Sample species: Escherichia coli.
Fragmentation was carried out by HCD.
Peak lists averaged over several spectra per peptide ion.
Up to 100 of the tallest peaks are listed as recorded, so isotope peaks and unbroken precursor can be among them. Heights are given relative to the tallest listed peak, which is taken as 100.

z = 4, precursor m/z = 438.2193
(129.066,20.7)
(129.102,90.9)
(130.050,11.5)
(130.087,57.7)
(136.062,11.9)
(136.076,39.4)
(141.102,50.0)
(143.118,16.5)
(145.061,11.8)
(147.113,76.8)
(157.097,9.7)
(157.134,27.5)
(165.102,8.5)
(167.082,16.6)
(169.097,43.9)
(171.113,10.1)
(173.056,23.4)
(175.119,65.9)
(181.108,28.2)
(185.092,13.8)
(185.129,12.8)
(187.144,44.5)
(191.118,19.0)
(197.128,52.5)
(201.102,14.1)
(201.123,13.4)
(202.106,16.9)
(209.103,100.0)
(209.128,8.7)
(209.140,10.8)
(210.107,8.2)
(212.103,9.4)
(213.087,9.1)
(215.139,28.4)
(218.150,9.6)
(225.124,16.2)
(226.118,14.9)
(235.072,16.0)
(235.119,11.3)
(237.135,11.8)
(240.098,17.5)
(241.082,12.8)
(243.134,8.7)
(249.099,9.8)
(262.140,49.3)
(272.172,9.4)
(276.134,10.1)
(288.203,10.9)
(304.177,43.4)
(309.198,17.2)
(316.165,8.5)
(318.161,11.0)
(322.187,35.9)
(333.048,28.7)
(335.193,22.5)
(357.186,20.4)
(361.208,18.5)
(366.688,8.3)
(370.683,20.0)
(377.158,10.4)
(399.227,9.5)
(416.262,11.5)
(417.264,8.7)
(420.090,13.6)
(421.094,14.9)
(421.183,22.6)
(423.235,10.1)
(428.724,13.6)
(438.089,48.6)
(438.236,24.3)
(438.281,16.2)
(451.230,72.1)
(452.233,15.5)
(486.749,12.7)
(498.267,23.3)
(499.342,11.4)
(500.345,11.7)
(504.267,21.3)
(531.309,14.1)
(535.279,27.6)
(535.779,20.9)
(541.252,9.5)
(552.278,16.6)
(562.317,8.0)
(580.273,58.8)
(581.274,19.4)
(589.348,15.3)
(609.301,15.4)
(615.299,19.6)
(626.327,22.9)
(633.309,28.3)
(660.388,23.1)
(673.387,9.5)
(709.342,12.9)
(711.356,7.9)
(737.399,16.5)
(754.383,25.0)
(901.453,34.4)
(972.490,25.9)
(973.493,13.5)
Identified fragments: 129.10 y1-H2O | 130.09 y1-NH3 | 147.11 y1 | 181.11 y3(2+) | 209.10 b2 | 210.11 b2 iso1 | 226.12 b4(2+) | 262.14 y2 | 304.18 b3-H2O | 316.17 int(PAF) | 322.19 b3 | 357.19 y9(3+) | 361.21 y3 | 423.24 a4 | 451.23 b4 | 452.23 b4 iso1 | 486.75 y8(2+) | 498.27 y4 | 535.28 y9(2+) | 535.78 y9(2+) iso1 | 541.25 int(FQQH) | 552.28 a5 | 580.27 b5 | 581.27 b5 iso1 | 609.30 y5-NH3 | 626.33 y5 | 709.34 int(PAFQQH) | 754.38 y6 | 901.45 y7 | 972.49 y8 | 973.49 y8 iso1
Candidate peptides: {"HALEETPAFQQHVDK": "99%"}
Modified residues: none
Elemental formula: C77H116N22O25
Bonds covered: 13 of 14